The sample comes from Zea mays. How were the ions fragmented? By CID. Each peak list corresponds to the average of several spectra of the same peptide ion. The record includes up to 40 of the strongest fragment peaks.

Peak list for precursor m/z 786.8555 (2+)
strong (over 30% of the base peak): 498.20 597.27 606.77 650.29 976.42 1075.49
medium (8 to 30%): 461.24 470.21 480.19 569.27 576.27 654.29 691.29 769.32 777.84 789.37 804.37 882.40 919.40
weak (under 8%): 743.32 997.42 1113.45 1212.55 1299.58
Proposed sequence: SWSHVGDLDDSAAGR
Probability correct: 99%
Runners-up: none in contention
Formula: C65H97N21O25; Share of listed intensity explained: 95%
Fragment ions:
mz,ion
461.24,y5
470.21,a4
480.19,b4-H2O
498.20,b4
569.27,a5
576.27,y6
597.27,b5
606.77,y12++
650.29,y13++
654.29,b6
691.29,y7
743.32,y14++
769.32,b7
777.84,prec-H2O++
804.37,y8
882.40,b8
919.40,y9
976.42,y10
997.42,b9
1075.49,y11
1212.55,y12
1299.58,y13